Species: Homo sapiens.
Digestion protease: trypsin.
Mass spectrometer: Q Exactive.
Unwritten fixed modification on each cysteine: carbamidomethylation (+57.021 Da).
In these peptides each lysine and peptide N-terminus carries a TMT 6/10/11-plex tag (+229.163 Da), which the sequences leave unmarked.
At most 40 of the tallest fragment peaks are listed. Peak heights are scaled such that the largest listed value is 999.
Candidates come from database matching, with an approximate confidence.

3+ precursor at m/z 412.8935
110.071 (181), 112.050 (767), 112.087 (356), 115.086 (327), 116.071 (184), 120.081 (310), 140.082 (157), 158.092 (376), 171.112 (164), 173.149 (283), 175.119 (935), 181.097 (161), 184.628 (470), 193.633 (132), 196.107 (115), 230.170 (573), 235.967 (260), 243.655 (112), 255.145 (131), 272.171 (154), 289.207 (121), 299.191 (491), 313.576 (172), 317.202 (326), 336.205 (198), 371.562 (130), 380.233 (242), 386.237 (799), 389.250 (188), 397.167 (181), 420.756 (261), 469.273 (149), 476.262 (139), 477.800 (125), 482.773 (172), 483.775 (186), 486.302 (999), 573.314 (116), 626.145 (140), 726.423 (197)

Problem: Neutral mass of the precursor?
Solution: 1235.659 Da, from (m/z − 1.00728) × 3.

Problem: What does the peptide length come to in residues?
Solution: 8 amino acid residues.

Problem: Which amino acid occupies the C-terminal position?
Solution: Arginine, i.e. R.

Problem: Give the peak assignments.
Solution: y(1) = 175.119; y(3) = 389.250; y(4) = 486.302; y(4)++ = 243.655; y(7)++ = 420.756; b(1) = 397.167; y(1)-NH3 = 158.092; y(4)-NH3 = 469.273; y(6)-NH3 = 726.423; parent-H3PO4+++ = 380.233; imm R-NH3 = 112.087; tag ion = 230.170

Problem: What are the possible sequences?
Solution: S(ph)PTRPTLR (confidence 98%)